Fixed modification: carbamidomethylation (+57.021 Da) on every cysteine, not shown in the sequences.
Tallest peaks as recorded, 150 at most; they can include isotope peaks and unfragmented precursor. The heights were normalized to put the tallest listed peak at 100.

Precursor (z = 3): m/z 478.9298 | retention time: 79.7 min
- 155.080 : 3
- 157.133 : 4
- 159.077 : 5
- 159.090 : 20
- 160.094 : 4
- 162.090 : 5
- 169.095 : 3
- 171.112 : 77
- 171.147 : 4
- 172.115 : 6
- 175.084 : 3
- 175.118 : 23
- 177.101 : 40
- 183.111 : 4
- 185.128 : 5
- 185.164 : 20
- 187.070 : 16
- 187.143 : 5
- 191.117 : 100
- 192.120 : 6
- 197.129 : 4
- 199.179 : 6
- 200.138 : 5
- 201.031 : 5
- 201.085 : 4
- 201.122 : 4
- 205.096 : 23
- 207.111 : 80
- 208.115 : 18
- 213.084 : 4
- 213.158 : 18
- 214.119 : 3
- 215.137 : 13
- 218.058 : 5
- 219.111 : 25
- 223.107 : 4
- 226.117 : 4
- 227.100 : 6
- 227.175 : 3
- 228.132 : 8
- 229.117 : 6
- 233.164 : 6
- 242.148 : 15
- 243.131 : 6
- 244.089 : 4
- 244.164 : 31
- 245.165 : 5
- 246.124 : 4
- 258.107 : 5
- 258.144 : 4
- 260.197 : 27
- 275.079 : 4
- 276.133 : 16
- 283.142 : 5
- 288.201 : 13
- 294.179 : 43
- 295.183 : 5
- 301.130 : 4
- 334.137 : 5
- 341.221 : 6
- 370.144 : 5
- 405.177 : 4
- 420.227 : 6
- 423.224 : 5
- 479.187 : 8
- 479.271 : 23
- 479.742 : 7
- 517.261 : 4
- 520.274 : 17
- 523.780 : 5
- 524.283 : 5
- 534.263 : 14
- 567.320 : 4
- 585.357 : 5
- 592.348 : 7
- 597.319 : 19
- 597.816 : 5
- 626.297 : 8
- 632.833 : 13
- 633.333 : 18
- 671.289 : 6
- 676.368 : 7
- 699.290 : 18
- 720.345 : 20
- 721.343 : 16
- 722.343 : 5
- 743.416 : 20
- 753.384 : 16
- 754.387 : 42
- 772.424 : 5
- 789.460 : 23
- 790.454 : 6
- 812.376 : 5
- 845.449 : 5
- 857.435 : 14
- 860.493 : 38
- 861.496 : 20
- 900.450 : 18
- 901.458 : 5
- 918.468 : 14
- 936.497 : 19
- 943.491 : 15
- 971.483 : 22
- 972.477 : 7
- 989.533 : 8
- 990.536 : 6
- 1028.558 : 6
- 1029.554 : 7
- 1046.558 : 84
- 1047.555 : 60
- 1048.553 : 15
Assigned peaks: 171.112 b2, 172.115 b2 isotope, 242.148 b3, 258.107 internal-GEA, 276.133 internal-AFG, 294.179 y2, 295.183 y2 isotope, 334.137 internal-FGE, 405.177 internal-AFGE, 423.224 y3, 520.274 y4, 523.780 y9^2+, 524.283 y9^2+ isotope, 597.319 y10^2+, 597.816 y10^2+ isotope, 632.833 y11^2+, 633.333 y11^2+ isotope, 676.368 y5, 772.424 y6-NH3, 789.460 y6, 860.493 y7, 861.496 y7 isotope, 989.533 y8, 990.536 y8 isotope, 1028.558 y9-H2O, 1029.554 y9-H2O isotope, 1046.558 y9, 1047.555 y9 isotope, 1048.553 y9 2nd isotope
Match: AVAFGEALRPEFK [near certain, 99%]
Elemental formula: C67H103N17O18 | Monoisotopic mass: 1433.7667 Da | Intensity explained: 35% | Stretches of unproven order: A1-V2, F12-K13

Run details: The enzyme used for digestion was trypsin. Analysis was carried out on Q Exactive.